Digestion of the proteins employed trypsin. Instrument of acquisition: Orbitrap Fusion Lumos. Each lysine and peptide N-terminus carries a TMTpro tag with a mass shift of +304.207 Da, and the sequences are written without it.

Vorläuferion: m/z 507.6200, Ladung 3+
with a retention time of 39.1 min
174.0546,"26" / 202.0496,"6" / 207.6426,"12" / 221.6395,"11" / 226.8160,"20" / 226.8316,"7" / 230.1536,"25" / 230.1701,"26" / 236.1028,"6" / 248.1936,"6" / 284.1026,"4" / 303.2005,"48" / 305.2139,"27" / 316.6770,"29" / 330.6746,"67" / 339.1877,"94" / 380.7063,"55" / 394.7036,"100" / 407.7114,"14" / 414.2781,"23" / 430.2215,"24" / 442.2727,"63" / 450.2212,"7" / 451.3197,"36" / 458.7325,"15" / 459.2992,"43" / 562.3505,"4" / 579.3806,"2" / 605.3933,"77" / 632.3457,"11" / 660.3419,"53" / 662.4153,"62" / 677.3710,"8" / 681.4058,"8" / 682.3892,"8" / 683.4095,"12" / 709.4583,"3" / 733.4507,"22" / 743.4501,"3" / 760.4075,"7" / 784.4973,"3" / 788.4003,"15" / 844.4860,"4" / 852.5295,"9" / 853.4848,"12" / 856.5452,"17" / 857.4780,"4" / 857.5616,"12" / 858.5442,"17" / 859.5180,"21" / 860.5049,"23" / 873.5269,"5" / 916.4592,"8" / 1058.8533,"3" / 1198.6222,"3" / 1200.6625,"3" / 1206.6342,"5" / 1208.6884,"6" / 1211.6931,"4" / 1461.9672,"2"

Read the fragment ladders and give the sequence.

Precursor: m/z 507.6200; charge: 3+; neutral mass: 1519.838 Da.

y ladder, starting at 19.018 for water plus a proton, read from the C-terminus:
y1 451.3197: +432.3019 = K(+304.21)
y3 605.3933: +154.0736 = possibly G + P (order not shown)
y4 662.4153: +57.0220 = G
y5 733.4507: +71.0354 = A
Taking the last y ion from MH+ leaves 787.39 = a gap, not read here

b-ion ladder, read starting at the N-terminus, from a single proton (1.007):
b1 442.2727: +441.2654 = H with the terminal +304.21
b(n) 660.3419: +218.0692 = possibly A + M(+15.99), or M + S (order not shown)
b(n) 788.4003: +128.0584 = Q
b(n) 916.4592: +128.0589 = possibly Q, or A + G (order not shown)
MH+ less water exceeds the last b ion by 586.38, corresponding to a gap, not read here

The steps fix H[gap 218.0692]QAG[gap 154.0736]K, where a mass stands for residues that they leave open.

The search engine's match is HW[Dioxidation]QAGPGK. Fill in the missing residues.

218.0692 = W[Dioxidation] (calculated 218.069)
154.0736 = PG (calculated 154.074)
The peptide's calculated mass is 1519.839 Da.

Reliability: very likely, 90%
Explained peaks:
394.7036: b3^2+
605.3933: y3
330.6746: b2^2+
442.2727: b1
662.4153: y4
660.3419: b2
303.2005: y3^2+
451.3197: y1
305.2139: whole tag
430.2215: b4^2+
414.2781: a1
733.4507: y5
458.7325: b5^2+
788.4003: b3
632.3457: a2
221.6395: b1^2+
916.4592: b5
450.2212: b5-NH3^2+
760.4075: a3
844.4860: y6-NH3